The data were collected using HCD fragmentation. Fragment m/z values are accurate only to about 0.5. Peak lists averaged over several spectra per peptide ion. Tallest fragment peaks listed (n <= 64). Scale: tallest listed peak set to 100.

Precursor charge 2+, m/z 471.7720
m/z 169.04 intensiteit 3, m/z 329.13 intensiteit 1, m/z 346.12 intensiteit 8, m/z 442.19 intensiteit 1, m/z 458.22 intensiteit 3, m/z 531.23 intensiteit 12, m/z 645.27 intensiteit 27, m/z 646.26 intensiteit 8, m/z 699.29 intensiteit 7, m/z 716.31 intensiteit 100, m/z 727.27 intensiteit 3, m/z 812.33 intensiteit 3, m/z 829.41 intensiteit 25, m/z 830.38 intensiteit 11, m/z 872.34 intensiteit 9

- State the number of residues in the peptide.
  9 residues.

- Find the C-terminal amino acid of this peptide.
  R, that is, arginine.

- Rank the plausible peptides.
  {"ILANADGLR": "99%"}

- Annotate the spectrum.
  y4-H2O+ 442.19, y5+ 531.23, y6+ 645.27, y6+ M+1 646.26, y7-NH3+ 699.29, y7+ 716.31, y8-NH3+ 812.33, y8+ 829.41, y8+ M+1 830.38

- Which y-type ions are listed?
  y5, y6, y7 and y8.

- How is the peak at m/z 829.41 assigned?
  That's y8+ at m/z 829.41, in other words the last 8 residues (LANADGLR), charge 1+.